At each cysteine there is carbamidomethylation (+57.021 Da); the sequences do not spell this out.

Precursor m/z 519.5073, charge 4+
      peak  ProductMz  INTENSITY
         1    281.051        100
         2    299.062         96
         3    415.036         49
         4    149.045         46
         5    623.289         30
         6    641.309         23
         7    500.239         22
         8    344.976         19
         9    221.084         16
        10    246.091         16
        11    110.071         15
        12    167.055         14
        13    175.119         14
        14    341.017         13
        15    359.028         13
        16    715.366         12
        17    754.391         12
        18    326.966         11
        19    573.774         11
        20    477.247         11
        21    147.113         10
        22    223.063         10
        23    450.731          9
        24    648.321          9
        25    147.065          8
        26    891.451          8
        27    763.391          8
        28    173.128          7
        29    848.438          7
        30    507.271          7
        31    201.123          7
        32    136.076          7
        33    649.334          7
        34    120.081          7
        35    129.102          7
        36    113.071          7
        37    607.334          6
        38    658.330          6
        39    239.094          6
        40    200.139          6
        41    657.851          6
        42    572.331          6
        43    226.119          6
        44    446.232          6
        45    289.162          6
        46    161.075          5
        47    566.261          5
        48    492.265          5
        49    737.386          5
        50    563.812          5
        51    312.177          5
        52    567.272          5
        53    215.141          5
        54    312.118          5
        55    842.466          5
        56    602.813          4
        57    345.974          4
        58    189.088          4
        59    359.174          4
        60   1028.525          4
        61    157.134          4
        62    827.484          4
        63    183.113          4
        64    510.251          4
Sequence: MNLASEPQEALHIGSAHNR
Estimated probability: 99%
Mods: none; Precursor mass error: -0.6 ppm; Observed mass: 2074.000 Da; Order not fixed by the main ion series: M1-N2, A4-E6, P7-Q8, E9-L11, G14-H17
Peaks accounted for:
  110.07 Imm-H
  175.12 y1
  246.09 b2
  289.16 y2
  359.17 b3
  446.23 y8(2+)
  477.25 y13(3+)
  602.81 y11(2+)
  641.31 y6
  658.33 y12-NH3(2+)
  715.37 y13(2+)
  754.39 y7
  891.45 y8

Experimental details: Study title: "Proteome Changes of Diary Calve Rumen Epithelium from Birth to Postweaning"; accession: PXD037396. Organism(s): Bos taurus. Sample conditions: strain: Holstein; material: rumen epithelium. Proteins were cut into peptides with trypsin. How were the spectra acquired? On Q Exactive HF, using HCD.